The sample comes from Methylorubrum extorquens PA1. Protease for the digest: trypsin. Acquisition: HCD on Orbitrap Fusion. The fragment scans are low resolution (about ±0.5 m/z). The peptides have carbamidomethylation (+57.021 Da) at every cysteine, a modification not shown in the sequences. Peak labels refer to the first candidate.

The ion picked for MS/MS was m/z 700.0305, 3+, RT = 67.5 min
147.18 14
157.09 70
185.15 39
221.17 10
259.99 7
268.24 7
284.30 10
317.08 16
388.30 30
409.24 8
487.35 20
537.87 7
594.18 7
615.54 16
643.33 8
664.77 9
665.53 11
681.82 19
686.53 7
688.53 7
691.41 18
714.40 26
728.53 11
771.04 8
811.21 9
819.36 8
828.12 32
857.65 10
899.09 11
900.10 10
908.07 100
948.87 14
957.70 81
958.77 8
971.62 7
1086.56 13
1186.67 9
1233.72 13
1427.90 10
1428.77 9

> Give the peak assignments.
m/z 147.18: y1
m/z 388.30: y4
m/z 487.35: y5
m/z 615.54: y6
m/z 728.53: y7
m/z 857.65: y8
m/z 971.62: y9
m/z 1086.56: y10
m/z 1233.72: y11
m/z 1427.90: y13
m/z 714.40: y13^2+
m/z 771.04: y14^2+
m/z 828.12: y15^2+
m/z 908.07: y16^2+
m/z 957.70: y17^2+
m/z 185.15: b2
m/z 284.30: b3
m/z 899.09: y16-H2O^2+
m/z 157.09: a2
m/z 643.33: a6
m/z 1428.77: y13 13C

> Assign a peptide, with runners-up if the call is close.
AIVCNIGHFDNEIQVAGLK (99%)

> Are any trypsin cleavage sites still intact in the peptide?
None present.

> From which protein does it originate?
Adenosylhomocysteinase (ahcY, A9VYP7), residues 332 to 350.

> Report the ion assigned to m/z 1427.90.
The ion at m/z 1427.90 is y13, corresponding to the last 13 residues (GHFDNEIQVAGLK), charge 1+.

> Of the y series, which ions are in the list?
y1, y4, y5, y6, y7, y8, y9, y10, y11, y13, y14, y15, y16 and y17.